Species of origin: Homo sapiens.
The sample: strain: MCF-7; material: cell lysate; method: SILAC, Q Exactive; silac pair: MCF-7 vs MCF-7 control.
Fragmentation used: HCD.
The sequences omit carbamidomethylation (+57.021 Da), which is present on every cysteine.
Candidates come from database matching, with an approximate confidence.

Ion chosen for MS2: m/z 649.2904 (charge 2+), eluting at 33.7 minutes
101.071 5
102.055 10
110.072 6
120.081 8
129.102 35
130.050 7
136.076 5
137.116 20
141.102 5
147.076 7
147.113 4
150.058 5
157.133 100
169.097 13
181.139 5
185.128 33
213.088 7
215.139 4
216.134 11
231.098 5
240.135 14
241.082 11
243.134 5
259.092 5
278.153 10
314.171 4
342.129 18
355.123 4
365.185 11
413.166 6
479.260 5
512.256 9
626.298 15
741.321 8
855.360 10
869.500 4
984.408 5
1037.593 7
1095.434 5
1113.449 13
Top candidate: AIEENN(+0.98)NFSKM
Confidence: moderate
Competing matches: ALEENN(+0.98)NFSKM, very weak
Peak assignments (top candidate): 150.06 is y1, 278.15 is y2, 365.19 is y3, 512.26 is y4, 626.30 is y5, 741.32 is y6, 855.36 is y7, 984.41 is y8, 1113.45 is y9, 185.13 is b2, 314.17 is b3, 1095.43 is y9-18, 157.13 is a2, 215.14 is internal IE-28, 216.13 is internal SK, 231.10 is internal EE-28, 241.08 is internal EE-18, 243.13 is internal IE, 259.09 is internal EE, 102.06 is imm(E), 120.08 is imm(F)